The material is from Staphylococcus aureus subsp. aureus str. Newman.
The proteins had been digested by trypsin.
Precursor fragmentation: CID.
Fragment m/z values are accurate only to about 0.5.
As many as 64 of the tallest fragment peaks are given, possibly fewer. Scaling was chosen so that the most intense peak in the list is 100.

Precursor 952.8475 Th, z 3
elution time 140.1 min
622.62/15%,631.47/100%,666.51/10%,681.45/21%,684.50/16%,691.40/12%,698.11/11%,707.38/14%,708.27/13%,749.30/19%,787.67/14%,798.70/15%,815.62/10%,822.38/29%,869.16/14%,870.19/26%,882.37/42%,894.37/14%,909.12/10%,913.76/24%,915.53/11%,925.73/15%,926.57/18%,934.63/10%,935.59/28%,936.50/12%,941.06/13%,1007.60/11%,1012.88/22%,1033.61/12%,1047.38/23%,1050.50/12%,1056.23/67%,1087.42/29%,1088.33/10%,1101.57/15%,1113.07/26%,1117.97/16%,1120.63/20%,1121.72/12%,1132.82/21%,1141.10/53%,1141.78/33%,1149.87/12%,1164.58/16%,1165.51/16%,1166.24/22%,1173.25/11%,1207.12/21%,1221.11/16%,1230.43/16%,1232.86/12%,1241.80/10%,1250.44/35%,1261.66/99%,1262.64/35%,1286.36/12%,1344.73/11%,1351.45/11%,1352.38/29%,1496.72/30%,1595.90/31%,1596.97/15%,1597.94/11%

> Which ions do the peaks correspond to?
y6 691.40
y9 +LDN 1033.61
y16++ 870.19
y17++ +S 913.76
y19++ +VV 1012.88
y20++ +S 1056.23
y21++ +I 1113.07
y23++ +MG 1207.12
y24++ +S 1250.44
b13++ 631.47
b15 +HP 1496.72

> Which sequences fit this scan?
DLESMGISVVSGSHPLTLLDNNPIIVK[+8.0142]
Assignment confidence: 99%

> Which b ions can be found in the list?
b13 and b15.

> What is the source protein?
UDP-N-acetylmuramoylalanine--D-glutamate ligase (murD, A6QG83), residues 51 to 77.